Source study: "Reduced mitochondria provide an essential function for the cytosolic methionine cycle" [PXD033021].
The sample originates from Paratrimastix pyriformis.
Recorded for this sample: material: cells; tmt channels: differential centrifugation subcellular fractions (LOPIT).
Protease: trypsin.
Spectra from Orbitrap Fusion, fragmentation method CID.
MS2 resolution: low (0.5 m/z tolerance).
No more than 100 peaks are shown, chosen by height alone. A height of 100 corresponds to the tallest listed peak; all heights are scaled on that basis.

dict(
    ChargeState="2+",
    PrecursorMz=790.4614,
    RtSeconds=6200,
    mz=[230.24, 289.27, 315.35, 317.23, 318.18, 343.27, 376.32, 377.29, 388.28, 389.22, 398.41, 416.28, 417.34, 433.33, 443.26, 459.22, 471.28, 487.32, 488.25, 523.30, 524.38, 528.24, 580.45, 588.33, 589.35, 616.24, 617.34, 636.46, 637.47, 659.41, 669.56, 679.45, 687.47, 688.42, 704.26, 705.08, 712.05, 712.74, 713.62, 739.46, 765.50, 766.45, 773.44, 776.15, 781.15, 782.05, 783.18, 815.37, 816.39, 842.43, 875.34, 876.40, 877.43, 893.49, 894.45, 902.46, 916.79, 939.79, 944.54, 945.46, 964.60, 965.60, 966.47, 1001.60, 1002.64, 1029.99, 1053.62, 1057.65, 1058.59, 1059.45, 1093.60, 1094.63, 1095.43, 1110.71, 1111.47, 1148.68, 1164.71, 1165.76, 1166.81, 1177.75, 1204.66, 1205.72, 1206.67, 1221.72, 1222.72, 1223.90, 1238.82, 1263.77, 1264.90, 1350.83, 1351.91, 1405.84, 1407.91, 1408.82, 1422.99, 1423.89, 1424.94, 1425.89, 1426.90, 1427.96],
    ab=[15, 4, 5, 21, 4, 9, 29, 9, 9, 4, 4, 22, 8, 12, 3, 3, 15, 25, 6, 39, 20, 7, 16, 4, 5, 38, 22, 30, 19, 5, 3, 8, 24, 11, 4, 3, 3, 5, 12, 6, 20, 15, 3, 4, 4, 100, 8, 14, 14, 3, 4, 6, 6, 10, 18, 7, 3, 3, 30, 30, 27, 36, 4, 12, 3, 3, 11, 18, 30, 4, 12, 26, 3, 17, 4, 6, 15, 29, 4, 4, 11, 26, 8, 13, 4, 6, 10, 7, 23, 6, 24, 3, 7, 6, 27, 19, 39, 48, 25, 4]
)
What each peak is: y1 +K[+229.1629] at 376.32 | y2 +F at 523.30 | y3 +L at 636.46 | y4 +E at 765.50 | y5 +Q at 893.49 | y6 +A at 964.60 | y7 +E at 1093.60 | y8 +A at 1164.71 | y9 +V at 1263.77 | b1 +[+229.1629]-S at 317.23 | b2 +V at 416.28 | b3 +A at 487.32 | b4 +E at 616.24 | b5 +A at 687.47 | b6 +Q at 815.37 | b7 +E at 944.54 | b8 +L at 1057.65 | b9 +F at 1204.66 | b2-H2O at 398.41 | a1 at 289.27 | a2 at 388.28 | a4 at 588.33 | a5 at 659.41 | y1 13C at 377.29 | b2 13C at 417.34 | b3 13C at 488.25 | b5 13C at 688.42
ID: [+229.1629]-SVAEAQELFK[+229.1629]
Conf.: 0.99
PTMs: a TMT 6/10/11-plex tag on the N-terminus and a TMT 6/10/11-plex tag on K10
Elemental formula: C66[13C]8H120N14[15N]2O21
Monoisotopic mass: 1578.9023 Da
Intensity explained: 33%
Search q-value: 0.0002
Neutral mass: 1578.908 Da
Stretches of unproven order: none